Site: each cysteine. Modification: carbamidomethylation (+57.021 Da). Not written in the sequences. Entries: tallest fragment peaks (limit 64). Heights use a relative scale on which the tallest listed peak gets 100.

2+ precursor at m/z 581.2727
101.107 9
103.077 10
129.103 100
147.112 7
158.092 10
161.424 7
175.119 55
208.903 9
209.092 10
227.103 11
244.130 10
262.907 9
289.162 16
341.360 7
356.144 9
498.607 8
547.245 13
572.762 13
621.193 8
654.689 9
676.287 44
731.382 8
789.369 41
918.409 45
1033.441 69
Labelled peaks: 175.119 y1, 289.162 y2, 547.245 y4, 676.287 y5, 789.369 y6, 918.409 y7, 1033.441 y8, 244.130 b2, 158.092 y1-NH3, 227.103 b2-NH3, 356.144 b3-NH3, 101.107 a1, 572.762 precursor-NH3(2+)
Putative IDs:
  KDELEEENR, probability 0.99
Modified residues: none | Molecular formula: C46H76N14O21 | Calculated monoisotopic mass: 1160.5309 Da | Bond coverage: 7 of 8 | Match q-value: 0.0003 | Precursor neutral mass: 1160.531 Da

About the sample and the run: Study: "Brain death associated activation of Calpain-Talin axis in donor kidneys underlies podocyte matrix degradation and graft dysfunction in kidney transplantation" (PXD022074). Origin (species): Homo sapiens. Sample conditions: run type: fraction series; material: kidney cortex biopsy, pooled; fraction: gel slice 08. For digestion, trypsin was used. Spectrometer: Q Exactive HF.